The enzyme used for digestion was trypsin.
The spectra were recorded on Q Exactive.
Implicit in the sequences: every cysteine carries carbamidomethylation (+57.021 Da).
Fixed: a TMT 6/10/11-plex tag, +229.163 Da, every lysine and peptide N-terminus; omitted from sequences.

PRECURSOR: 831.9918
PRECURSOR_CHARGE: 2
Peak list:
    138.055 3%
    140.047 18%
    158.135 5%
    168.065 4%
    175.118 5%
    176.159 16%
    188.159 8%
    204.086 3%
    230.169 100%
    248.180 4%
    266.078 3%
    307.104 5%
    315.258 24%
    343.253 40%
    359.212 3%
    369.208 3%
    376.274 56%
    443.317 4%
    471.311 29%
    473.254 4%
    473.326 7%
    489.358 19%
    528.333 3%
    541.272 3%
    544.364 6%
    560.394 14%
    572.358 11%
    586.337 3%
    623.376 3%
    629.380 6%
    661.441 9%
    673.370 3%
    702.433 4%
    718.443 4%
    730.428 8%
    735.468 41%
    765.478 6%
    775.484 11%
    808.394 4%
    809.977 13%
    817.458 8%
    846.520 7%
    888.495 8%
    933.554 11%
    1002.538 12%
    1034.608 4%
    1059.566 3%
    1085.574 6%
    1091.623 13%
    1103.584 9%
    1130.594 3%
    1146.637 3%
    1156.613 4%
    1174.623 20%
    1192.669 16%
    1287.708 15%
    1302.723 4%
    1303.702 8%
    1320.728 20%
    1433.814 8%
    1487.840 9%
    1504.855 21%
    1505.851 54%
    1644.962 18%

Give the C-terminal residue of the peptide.
It is lysine (K).

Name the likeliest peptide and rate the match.
IQTGTSANTAIK - very high

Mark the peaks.
  230.169 intact tag
  376.274 y1
  343.253 b1
  471.311 b2
  315.258 a1
  1174.623 b10
  1320.728 y11
  489.358 y2
  1192.669 y10
  1287.708 b11
  560.394 y3
  1091.623 y9
  1002.538 b8
  775.484 y5
  572.358 b3
  933.554 y7
  1103.584 b9
  661.441 y4
  817.458 b6
  888.495 b7
  730.428 b5
  1303.702 y11-NH3
  846.520 y6
  629.380 b4
  544.364 a3
  1085.574 b9-H2O
  443.317 a2
  702.433 a5
  1156.613 b10-H2O
  1302.723 y11-H2O
  1034.608 y8

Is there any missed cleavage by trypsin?
It has none.

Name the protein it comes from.
Retinoblastoma-binding protein 5 (NEMVEDRAFT_v1g31888, A7RYD1), residues 185 to 196.

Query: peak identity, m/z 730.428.
Assignment for m/z 730.428: b5, i.e. the first 5 residues (IQTGT), charge 1+.

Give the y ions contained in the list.
y1, y2, y3, y4, y5, y6, y7, y8, y9, y10 and y11.